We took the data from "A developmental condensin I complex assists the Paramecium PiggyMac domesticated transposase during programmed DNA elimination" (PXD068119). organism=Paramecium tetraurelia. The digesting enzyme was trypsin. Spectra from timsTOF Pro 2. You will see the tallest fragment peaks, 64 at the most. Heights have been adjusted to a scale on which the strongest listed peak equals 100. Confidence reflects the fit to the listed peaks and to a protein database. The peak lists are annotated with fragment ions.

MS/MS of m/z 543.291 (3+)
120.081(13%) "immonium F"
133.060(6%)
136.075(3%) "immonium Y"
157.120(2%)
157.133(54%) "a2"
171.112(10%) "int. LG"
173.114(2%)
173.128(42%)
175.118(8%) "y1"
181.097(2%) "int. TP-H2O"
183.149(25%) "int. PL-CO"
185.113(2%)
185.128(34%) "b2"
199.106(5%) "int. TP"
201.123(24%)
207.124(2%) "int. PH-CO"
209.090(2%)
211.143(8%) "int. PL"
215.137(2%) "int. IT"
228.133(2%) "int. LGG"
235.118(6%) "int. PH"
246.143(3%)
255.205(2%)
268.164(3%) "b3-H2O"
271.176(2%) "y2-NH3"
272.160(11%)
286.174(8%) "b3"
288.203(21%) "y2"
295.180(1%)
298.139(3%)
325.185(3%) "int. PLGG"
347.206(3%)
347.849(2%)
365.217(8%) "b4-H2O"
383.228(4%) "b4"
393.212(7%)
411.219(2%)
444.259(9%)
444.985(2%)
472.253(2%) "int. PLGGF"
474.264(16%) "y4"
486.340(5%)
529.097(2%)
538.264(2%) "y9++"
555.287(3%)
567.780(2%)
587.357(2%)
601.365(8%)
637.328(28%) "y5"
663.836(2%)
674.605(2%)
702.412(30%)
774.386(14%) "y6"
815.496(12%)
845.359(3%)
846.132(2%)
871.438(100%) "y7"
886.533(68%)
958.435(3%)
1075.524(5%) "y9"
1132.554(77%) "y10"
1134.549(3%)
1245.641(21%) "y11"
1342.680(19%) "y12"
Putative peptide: AITPLGGFPHYGEIR (near certain, 99%)
Matched intensity: 65%; Bond coverage: 11 of 14; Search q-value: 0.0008; Neutral mass: 1626.851 Da; Order not shown by the fragments: A1-I2, G7-F8, G12-E13